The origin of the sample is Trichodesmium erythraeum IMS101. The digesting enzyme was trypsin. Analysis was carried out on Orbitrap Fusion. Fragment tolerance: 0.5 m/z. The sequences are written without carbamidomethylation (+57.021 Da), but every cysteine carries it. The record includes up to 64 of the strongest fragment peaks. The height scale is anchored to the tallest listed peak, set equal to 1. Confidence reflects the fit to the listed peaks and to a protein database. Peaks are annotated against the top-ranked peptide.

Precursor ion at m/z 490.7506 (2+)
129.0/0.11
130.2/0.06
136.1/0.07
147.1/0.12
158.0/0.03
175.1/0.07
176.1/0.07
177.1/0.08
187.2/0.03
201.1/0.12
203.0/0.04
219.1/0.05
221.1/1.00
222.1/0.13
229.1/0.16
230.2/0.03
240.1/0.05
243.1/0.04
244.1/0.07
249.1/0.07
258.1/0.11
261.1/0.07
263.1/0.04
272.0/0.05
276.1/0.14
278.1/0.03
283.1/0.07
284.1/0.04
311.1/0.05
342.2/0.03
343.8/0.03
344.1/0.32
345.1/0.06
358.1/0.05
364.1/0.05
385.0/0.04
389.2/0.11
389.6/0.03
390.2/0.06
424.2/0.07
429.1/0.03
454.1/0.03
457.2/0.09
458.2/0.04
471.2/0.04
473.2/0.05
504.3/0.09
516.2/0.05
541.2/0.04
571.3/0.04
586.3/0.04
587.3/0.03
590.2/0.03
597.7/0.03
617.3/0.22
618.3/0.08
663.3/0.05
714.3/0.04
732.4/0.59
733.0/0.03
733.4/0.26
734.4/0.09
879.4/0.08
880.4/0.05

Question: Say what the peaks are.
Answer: 147.1 (y(1)+), 276.1 (y(2)+), 389.2 (y(3)+), 504.3 (y(4)+), 617.3 (y(5)+), 732.4 (y(6)+), 879.4 (y(7)+), 249.1 (b(2)+), 364.1 (b(3)+), 129.0 (y(1)-H2O+), 258.1 (y(2)-H2O+), 714.3 (y(6)-H2O+), 221.1 (a(2)+), 618.3 (y(5)+ isotope), 880.4 (y(7)+ isotope)

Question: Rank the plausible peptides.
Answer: TFDLDLEK
Estimated probability: 99%
Runners-up: none

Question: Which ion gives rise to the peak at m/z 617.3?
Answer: m/z 617.3 = y(5)+; the last 5 residues (LDLEK), charge 1+.

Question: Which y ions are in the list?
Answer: y1, y2, y3, y4, y5, y6 and y7.

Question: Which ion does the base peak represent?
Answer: The ion a(2)+ gives the peak at m/z 221.1; it corresponds to the first 2 residues (TF), charge 1+, minus CO.

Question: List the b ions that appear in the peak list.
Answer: b2 and b3.